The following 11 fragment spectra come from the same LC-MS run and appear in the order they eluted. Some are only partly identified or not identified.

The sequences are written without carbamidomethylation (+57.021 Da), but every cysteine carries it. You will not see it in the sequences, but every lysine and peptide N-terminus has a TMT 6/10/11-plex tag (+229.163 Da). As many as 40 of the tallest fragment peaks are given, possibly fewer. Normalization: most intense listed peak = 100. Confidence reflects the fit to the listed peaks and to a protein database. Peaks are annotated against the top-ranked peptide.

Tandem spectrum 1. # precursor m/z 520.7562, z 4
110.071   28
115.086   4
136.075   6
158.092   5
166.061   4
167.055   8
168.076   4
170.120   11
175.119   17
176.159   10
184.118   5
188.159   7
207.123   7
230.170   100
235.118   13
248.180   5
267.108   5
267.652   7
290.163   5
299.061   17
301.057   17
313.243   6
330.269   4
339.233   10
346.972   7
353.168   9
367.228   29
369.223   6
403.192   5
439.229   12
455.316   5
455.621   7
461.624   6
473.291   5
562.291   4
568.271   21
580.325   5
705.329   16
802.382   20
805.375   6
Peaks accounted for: y1 = 175.119, y3 = 439.229, y4 = 568.271, y5 = 705.329, y5++ = 353.168, y6 = 802.382, y7++ = 580.325, b1 = 367.228, b1++ = 184.118, y1-NH3 = 158.092, a1 = 339.233, int PH-CO = 207.123, int PH = 235.118, int HE = 267.108, int KP = 455.316, int DK = 473.291, H immonium = 110.071, Y immonium = 136.075, cleaved tag = 230.170
Rank 1: HSS[+79.9663]GQDKPHETYR 50%; alternatively HS[+79.9663]SGQDKPHETYR 45%
Too few site-determining ions to place the modification firmly.
Source protein: General transcription factor 3C polypeptide 1 (GTF3C1, Q12789)

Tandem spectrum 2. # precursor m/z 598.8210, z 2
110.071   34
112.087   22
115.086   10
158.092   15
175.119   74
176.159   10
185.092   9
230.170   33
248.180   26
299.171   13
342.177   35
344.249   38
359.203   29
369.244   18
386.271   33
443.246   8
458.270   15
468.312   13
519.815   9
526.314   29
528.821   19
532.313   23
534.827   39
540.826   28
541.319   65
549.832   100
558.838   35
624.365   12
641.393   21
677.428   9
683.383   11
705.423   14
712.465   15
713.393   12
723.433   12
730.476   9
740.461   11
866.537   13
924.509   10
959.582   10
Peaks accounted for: y1 = 175.119, y3 = 359.203, y4 = 458.270, b1 = 386.271, y1-NH3 = 158.092, y3-NH3 = 342.177, y7-H3PO4 = 713.393, b2-NH3 = 468.312, b4-H3PO4 = 641.393, b5-H3PO4 = 740.461, p-H3PO4++ = 549.832, R-NH3 immonium = 112.087, cleaved tag = 230.170
Rank 1: RVSS[+79.9663]VPSR 80%; alternatively RVS[+79.9663]SVPSR 20%
Too few site-determining ions to place the modification firmly.
Source protein: Plakophilin-4 (PKP4, Q99569)

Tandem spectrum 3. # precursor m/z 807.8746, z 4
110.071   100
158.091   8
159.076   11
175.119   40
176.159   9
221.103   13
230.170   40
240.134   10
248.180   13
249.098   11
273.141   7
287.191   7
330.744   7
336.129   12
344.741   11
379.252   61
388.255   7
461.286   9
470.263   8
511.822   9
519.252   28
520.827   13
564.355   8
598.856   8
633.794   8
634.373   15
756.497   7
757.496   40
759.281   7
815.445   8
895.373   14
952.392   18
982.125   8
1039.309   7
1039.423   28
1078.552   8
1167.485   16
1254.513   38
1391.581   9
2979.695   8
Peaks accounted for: y1 = 175.119, y4 = 519.252, y8 = 895.373, y9 = 952.392, y10 = 1039.423, y11 = 1167.485, y12 = 1254.513, y13 = 1391.581, b2++ = 344.741, y1-NH3 = 158.091, b3-H3PO4 = 757.496, b3-H3PO4++ = 379.252, b6-H3PO4++ = 511.822, b8-H3PO4++ = 598.856, b9-H3PO4++ = 634.373, int AS = 159.076, H immonium = 110.071, cleaved tag = 230.170
Rank 1: TKS[+79.9663]PPASSAASADQHSQSGSSSDNTER 95%
Theoretical neutral mass: 3227.4734 Da; Bond coverage: 9 of 26; Source protein: YY1-associated factor 2 (YAF2, Q8IY57)

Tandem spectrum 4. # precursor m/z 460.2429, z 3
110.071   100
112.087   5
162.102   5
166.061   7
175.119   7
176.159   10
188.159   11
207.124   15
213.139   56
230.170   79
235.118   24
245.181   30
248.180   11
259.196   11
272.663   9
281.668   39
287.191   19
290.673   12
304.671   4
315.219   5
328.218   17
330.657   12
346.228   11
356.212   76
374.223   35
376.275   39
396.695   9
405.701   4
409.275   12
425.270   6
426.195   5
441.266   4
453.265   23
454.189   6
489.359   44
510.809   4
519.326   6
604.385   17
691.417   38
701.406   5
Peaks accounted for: y1 = 376.275, y2 = 489.359, y2++ = 245.181, y3 = 604.385, y4 = 691.417, b1 = 287.191, b2 = 454.189, b2-H3PO4 = 356.212, b3-H3PO4 = 453.265, b6-H3PO4++ = 396.695, a1 = 259.196, a2 = 426.195, int PH-CO = 207.124, int PH = 235.118, H immonium = 110.071, cleaved tag = 230.170
Rank 1: GS[+79.9663]PHSDLK 98%
Theoretical neutral mass: 1377.7059 Da; Bond coverage: 6 of 7; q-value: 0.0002; Source protein: Nuclear receptor corepressor 1 (NCOR1, O75376)

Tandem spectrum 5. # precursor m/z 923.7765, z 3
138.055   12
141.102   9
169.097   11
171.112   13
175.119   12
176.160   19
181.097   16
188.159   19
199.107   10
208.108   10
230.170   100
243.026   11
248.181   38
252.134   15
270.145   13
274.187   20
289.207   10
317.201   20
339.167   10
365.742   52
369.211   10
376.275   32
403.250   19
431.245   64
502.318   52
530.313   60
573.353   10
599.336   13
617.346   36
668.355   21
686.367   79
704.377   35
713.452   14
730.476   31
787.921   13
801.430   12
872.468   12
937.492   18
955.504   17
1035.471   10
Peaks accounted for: y1 = 376.275, y4 = 730.476, y4++ = 365.742, b1 = 317.201, b2 = 431.245, b3 = 530.313, b4 = 617.346, b5 = 704.377, b6 = 801.430, b7 = 872.468, y4-NH3 = 713.452, b4-H2O = 599.336, b5-H2O = 686.367, b8-H3PO4 = 955.504, b8-H2O = 1035.471, a1 = 289.207, a2 = 403.250, a3 = 502.318, int PA-CO = 141.102, int PA = 169.097, int PT-CO = 171.112, int PT-H2O = 181.097, int PT = 199.107, int PTA-H2O = 252.134, int PTA = 270.145, cleaved tag = 230.170
Rank 1: SNVSSPAT[+79.9663]PTASSSSSTT[+79.9663]PTRK 20%; alternatively SNVSSPAT[+79.9663]PTASSSSS[+79.9663]TTPTRK 10%; alternatively SNVSSPAT[+79.9663]PTASSSS[+79.9663]STTPTRK 5%; alternatively SNVSSPAT[+79.9663]PTAS[+79.9663]SSSSTTPTRK 5%
Too few site-determining ions to place the modification firmly.

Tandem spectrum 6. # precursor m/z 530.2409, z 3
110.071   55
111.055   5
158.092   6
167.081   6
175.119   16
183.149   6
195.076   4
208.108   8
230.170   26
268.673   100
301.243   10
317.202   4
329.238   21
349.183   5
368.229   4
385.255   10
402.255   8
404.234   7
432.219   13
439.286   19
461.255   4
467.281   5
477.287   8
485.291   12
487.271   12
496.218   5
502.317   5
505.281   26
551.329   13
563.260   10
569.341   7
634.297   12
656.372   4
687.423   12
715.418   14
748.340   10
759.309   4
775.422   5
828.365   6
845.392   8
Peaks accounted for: y1 = 175.119, y3 = 349.183, y4 = 496.218, b1 = 329.238, y1-NH3 = 158.092, y4-CH4SO = 432.219, y5-CH4SO = 563.260, y6-CH4SO = 634.297, y7-CH4SO = 748.340, y8-CH4SO = 845.392, b3-H3PO4 = 485.291, a1 = 301.243, cleaved tag = 230.170
Rank 1: VSS[+79.9663]PPNAMM[+15.9949]SSR 70%; alternatively VS[+79.9663]SPPNAMM[+15.9949]SSR 15%
Too few site-determining ions to place the modification firmly.
Source protein: Nuclear receptor coactivator 3 (NCOA3, Q9Y6Q9)

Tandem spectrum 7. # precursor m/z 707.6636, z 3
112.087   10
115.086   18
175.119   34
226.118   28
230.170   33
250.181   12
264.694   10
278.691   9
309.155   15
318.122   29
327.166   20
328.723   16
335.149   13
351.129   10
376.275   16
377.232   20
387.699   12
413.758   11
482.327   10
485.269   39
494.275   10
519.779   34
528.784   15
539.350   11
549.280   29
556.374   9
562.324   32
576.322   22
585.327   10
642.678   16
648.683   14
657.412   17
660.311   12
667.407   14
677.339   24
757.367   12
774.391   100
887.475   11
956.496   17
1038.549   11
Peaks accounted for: y1 = 175.119, y2 = 335.149, y4 = 549.280, y5 = 677.339, y6 = 774.391, y6++ = 387.699, y7 = 887.475, b2++ = 250.181, b3 = 556.374, b3++ = 278.691, y2-NH3 = 318.122, y5-NH3 = 660.311, y6-NH3 = 757.367, y8-H3PO4 = 956.496, b2-NH3 = 482.327, b3-NH3 = 539.350, b4-NH3 = 667.407, b5-H3PO4++ = 377.232, b7-H3PO4++ = 485.269, int PQ = 226.118, int PQT-H2O = 309.155, int PQT = 327.166, R-NH3 immonium = 112.087, cleaved tag = 230.170
Rank 1: LRGQS[+79.9663]TDS[+79.9663]LPQTICR 95%
Theoretical neutral mass: 2119.9690 Da; Bond coverage: 8 of 14; Source protein: FERM domain-containing protein 6 (FRMD6, Q96NE9)

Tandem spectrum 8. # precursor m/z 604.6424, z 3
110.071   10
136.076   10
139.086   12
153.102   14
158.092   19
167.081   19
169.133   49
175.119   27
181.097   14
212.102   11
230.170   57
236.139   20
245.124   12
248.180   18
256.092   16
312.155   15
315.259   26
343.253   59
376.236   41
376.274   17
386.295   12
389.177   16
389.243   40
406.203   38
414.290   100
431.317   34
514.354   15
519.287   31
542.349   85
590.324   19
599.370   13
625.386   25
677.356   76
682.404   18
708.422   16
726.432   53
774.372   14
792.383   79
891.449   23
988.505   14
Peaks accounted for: y1 = 175.119, y4 = 406.203, y5 = 519.287, y6 = 590.324, y7 = 677.356, y8 = 792.383, y9 = 891.449, y10 = 988.505, b1 = 343.253, b2 = 414.290, b3 = 542.349, y1-NH3 = 158.092, y2-NH3 = 245.124, y4-NH3 = 389.177, y8-H2O = 774.372, b4-H2O = 625.386, b5-H3PO4 = 726.432, a1 = 315.259, a2 = 386.295, a3 = 514.354, int PVD = 312.155, cleaved tag = 230.170
Rank 1: LAQTT[+79.9663]PVDSALGSSR 65%; alternatively LAQT[+79.9663]TPVDSALGSSR 30%
Too few site-determining ions to place the modification firmly.
Source protein: DNA-binding protein RFX7 (RFX7, Q2KHR2)

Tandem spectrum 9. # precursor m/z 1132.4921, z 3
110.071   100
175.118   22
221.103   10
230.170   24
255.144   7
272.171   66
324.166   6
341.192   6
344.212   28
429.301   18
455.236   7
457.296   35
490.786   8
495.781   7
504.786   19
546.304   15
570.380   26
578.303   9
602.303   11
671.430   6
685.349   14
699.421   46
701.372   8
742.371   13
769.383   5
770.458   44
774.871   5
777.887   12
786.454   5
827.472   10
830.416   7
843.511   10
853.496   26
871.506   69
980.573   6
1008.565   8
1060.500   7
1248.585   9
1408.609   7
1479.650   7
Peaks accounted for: y1 = 175.118, y2 = 272.171, b1 = 344.212, b2 = 457.296, b3 = 570.380, b4 = 699.421, b5 = 770.458, b6 = 871.506, b7 = 1008.565, b7++ = 504.786, b8++ = 578.303, y2-NH3 = 255.144, y3-H3PO4 = 341.192, y4-H3PO4 = 455.236, y5-H3PO4 = 602.303, y6-H3PO4 = 701.372, y7-H3PO4 = 830.416, y9-H3PO4 = 1060.500, y11-H3PO4 = 1248.585, y12-H3PO4 = 1408.609, y13-H3PO4 = 1479.650, b6-H2O = 853.496, b7-H2O++ = 495.781, a2 = 429.301, a4 = 671.430, a6 = 843.511, a7 = 980.573, H immonium = 110.071, cleaved tag = 230.170
Rank 1: NIIEATHM[+15.9949]YDNAAEACSTTEEVFNS[+79.9663]PR 99%
Theoretical neutral mass: 3394.4686 Da; Bond coverage: 10 of 26; Source protein: Rho GTPase-activating protein 35 (ARHGAP35, Q9NRY4)

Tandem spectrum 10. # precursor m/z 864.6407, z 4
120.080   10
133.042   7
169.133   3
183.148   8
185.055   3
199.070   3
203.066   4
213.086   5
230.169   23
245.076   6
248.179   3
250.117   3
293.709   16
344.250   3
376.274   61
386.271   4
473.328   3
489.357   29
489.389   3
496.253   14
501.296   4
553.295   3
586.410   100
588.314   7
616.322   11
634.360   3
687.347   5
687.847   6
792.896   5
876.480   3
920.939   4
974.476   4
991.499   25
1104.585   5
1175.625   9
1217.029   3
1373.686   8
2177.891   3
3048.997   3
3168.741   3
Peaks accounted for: y1 = 376.274, y2 = 489.357, y3 = 586.410, y3++ = 293.709, b1 = 386.271, b2 = 501.296, b3 = 616.322, b5 = 876.480, b6 = 991.499, b6++ = 496.253, b7 = 1104.585, b8 = 1175.625, b8++ = 588.314, b6-NH3 = 974.476, b10-H3PO4 = 1373.686, b10-H3PO4++ = 687.347, b12-H3PO4++ = 792.896, int SD-H2O = 185.055, int SD = 203.066, int DE = 245.076, F immonium = 120.080, C(cam) immonium = 133.042, cleaved tag = 230.169, b10-H3PO4++ iso1 = 687.847
Rank 1: RDDFLDLAES[+79.9663]PNASDTECS[+79.9663]DEIPLK 35%; alternatively RDDFLDLAES[+79.9663]PNAS[+79.9663]DTECSDEIPLK 35%; alternatively RDDFLDLAES[+79.9663]PNASDT[+79.9663]ECSDEIPLK 30%
Too few site-determining ions to place the modification firmly.
Source protein: GRAM domain-containing protein 4 (GRAMD4, Q6IC98)

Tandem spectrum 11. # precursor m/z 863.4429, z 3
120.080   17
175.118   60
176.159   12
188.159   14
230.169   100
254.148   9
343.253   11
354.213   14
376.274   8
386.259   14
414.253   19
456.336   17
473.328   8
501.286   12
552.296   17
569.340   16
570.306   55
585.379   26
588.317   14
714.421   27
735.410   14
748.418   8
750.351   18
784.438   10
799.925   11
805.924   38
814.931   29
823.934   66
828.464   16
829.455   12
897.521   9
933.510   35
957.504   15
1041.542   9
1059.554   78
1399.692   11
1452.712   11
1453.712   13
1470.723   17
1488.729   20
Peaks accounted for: y1 = 175.118, y5 = 569.340, b1 = 343.253, b2 = 456.336, b3 = 585.379, b4 = 714.421, b5 = 828.464, b6 = 957.504, y3-NH3 = 354.213, y7-H3PO4 = 735.410, y9-H3PO4 = 933.510, cleaved tag = 230.169
Rank 1: LLEENETEAVTVPTPS[+79.9663]PTPVR 90%; alternatively LLEENETEAVTVPT[+79.9663]PSPTPVR 10%
Too few site-determining ions to place the modification firmly.
Theoretical neutral mass: 2587.2985 Da; Bond coverage: 8 of 20; Source protein: BAR/IMD domain-containing adapter protein 2-like 1 (BAIAP2L1, Q9UHR4)

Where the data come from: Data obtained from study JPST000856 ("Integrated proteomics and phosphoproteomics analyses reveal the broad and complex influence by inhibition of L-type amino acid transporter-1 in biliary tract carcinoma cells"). The sample under study is from Homo sapiens. Sample details: strain: KKU-100; material: biliary tract cancer cells; extract: IMAC phosphopeptide enrichment. Enzyme: trypsin. The instrument used was Q Exactive.